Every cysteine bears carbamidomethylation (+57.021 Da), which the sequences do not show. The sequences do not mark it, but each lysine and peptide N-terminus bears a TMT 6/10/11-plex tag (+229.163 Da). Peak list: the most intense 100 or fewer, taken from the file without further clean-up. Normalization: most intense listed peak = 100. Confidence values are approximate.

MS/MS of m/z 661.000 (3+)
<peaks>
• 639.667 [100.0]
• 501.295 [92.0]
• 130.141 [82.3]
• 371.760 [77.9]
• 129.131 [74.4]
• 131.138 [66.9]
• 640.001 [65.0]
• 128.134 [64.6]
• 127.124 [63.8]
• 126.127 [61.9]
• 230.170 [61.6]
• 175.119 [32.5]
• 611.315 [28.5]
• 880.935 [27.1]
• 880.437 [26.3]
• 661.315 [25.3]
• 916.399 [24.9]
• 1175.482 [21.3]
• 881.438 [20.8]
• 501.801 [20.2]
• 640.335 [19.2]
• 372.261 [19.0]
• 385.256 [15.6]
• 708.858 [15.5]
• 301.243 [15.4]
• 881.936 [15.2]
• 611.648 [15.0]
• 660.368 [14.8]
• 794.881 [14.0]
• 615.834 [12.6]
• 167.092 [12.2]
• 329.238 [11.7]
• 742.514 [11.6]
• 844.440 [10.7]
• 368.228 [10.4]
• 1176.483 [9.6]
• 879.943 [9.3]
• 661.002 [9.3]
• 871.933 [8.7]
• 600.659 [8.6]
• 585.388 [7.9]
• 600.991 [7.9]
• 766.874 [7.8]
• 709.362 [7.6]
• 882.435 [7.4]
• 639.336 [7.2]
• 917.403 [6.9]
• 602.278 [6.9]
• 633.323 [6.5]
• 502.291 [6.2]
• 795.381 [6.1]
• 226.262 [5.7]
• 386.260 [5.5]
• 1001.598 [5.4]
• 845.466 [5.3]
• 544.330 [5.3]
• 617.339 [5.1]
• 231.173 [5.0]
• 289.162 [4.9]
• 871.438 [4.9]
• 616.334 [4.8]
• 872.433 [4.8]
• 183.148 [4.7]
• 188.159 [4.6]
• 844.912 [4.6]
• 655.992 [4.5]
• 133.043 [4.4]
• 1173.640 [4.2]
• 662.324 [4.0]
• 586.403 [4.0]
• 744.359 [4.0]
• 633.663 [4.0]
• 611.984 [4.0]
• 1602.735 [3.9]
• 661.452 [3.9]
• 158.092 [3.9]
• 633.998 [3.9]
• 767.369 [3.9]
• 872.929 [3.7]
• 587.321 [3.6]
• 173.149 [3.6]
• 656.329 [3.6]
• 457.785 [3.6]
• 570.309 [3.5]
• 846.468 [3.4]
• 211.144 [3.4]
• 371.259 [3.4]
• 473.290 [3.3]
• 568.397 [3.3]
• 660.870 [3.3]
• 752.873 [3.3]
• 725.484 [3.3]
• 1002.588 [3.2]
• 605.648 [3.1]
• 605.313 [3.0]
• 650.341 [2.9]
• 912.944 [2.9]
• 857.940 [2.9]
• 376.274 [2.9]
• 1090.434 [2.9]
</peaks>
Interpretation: VGDCM(ox)GDSGDKPLR
Certainty: firm
Mods: oxidation on M5 | Elemental formula: C75[13C]8H139N21[15N]2O28S2 | Calculated mass: 1979.9810 Da | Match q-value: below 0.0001 | Organism: Homo sapiens | Neutral mass: 1979.978 Da
Assigned peaks: [(126.127, "reporter"), (127.124, "reporter"), (128.134, "reporter"), (129.131, "reporter"), (130.141, "reporter"), (131.138, "reporter"), (133.043, "imm C(cam)"), (158.092, "y1-17"), (175.119, "y1"), (230.170, "tag ion"), (231.173, "tag ion isotope"), (301.243, "a1"), (329.238, "b1"), (368.228, "y3-17"), (371.760, "y4^2+"), (372.261, "y4^2+ isotope"), (385.256, "y3"), (386.260, "y3 isotope"), (457.785, "y6^2+"), (473.290, "a3"), (587.321, "y9^2+"), (639.667, "prec-64^3+"), (640.001, "prec-64^3+ isotope"), (640.335, "prec-64^3+ 2nd isotope"), (661.002, "prec^3+"), (725.484, "y4-17"), (742.514, "y4"), (744.359, "b5-64"), (916.399, "b7-64"), (917.403, "b7-64 isotope"), (1001.598, "y7"), (1173.640, "y9"), (1175.482, "b10-64"), (1176.483, "b10-64 isotope")]

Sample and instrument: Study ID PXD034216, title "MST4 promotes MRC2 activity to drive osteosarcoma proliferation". This one is from Homo sapiens. Experimental condition: strain: SaOS-2; material: osteosarcoma cells; tmt mix: MST4 overexpression and empty vector control, three replicates each. Protease for the digest: trypsin. Mass spectrometer: Orbitrap Fusion. Fragmentation method: HCD.